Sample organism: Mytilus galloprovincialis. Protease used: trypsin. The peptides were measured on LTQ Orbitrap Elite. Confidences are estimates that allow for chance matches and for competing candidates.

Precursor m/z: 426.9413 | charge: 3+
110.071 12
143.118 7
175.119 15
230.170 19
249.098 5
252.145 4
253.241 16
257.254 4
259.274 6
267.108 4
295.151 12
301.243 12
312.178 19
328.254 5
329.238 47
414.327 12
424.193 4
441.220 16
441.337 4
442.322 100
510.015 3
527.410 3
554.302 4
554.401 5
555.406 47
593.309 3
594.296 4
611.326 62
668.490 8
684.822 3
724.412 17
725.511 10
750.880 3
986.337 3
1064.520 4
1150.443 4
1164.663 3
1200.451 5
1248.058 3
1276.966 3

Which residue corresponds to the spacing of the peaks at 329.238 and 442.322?
Difference 113.084, in line with leucine or isoleucine (L/I) (residue mass 113.084).

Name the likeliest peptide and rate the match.
(+229.16)-VLIIEGIHR (fairly high); or (+229.16)-VLIIGEIHR (very low)

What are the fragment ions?
110.071 (imm(H)), 175.119 (y1), 230.170 (tag ion), 295.151 (y2-NH3), 301.243 (a1), 312.178 (y2), 329.238 (b1), 414.327 (a2), 442.322 (b2), 527.410 (a3), 555.406 (b3), 594.296 (y5-NH3), 611.326 (y5), 668.490 (b4), 724.412 (y6)

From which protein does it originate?
HMG domain-containing protein (MGAL_10B074702, A0A8B6FQ44), residues 76 to 84.